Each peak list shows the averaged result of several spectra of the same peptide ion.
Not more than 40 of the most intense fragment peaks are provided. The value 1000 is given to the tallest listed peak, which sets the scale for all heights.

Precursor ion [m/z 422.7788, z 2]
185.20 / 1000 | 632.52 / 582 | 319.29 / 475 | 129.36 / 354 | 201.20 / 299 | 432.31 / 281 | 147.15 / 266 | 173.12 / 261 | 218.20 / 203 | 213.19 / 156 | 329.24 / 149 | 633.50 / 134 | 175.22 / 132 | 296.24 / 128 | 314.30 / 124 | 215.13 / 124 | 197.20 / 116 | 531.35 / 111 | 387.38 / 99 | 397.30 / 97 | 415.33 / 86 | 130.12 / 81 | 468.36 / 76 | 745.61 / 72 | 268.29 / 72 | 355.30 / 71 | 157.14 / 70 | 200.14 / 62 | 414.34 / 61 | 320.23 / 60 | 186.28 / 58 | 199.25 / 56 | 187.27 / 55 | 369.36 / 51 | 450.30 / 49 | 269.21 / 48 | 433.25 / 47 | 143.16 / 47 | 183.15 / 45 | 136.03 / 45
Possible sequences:
#1 VITVITAK (confident)
Modifications: none | Molecular formula: C39H73N9O11 | Calculated monoisotopic mass: 843.5430 Da | Share of listed intensity explained: 64% | Backbone bonds with an ion: 7 of 7 | Organism: Zea mays | Stretches of unproven order: none
Fragment ions:
185.20 / 1000 a2 | 632.52 / 582 y6 | 319.29 / 475 y3 | 129.36 / 354 ? | 201.20 / 299 y2-NH3 | 432.31 / 281 y4 | 147.15 / 266 y1 | 173.12 / 261 ? | 218.20 / 203 y2 | 213.19 / 156 b2 | 329.24 / 149 ? | 633.50 / 134 y6 isotope | 175.22 / 132 ? | 296.24 / 128 b3-H2O | 314.30 / 124 b3 | 215.13 / 124 ? | 197.20 / 116 ? | 531.35 / 111 y5 | 387.38 / 99 ? | 397.30 / 97 ? | 415.33 / 86 y4-NH3 | 130.12 / 81 ? | 468.36 / 76 ? | 745.61 / 72 y7 | 268.29 / 72 ? | 355.30 / 71 ? | 157.14 / 70 ? | 200.14 / 62 y2-H2O | 414.34 / 61 ? | 320.23 / 60 ? | 186.28 / 58 ? | 199.25 / 56 ? | 187.27 / 55 ? | 369.36 / 51 ? | 450.30 / 49 ? | 269.21 / 48 ? | 433.25 / 47 y4 isotope | 143.16 / 47 ? | 183.15 / 45 ? | 136.03 / 45 ?

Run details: Taxon: Zea mays. Ion dissociation was performed by HCD. Fragments were measured at unit resolution, so match them within 0.5 m/z.